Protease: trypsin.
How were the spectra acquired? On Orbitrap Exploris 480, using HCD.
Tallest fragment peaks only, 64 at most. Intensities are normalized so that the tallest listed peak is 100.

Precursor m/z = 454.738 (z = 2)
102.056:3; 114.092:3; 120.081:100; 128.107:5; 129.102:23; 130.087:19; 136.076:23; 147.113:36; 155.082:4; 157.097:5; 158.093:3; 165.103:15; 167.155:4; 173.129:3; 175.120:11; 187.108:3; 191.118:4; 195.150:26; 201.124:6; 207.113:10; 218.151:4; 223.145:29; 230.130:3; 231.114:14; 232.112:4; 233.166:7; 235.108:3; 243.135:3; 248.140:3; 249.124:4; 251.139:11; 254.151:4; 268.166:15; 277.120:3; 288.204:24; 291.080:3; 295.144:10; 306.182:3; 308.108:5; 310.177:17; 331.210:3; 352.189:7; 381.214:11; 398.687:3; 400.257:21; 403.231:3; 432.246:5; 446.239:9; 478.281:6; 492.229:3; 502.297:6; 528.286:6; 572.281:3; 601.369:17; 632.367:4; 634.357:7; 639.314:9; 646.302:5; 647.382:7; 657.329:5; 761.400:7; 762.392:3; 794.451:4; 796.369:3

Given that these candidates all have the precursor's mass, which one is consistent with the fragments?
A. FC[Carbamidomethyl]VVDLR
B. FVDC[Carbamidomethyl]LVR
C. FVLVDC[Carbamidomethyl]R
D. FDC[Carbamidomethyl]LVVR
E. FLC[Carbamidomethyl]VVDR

The answer is A. Count the b and y ions that match: 7 for A, 2 for B, 2 for C, 2 for D and 2 for E.

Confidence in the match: confident
Peak assignments: y1+ 175.120 | y2+ 288.204 | y3+ 403.231 | y4+ 502.297 | y5+ 601.369 | y6+ 761.400 | b2+ 308.108 | y1-NH3+ 158.093 | Imm-F 120.081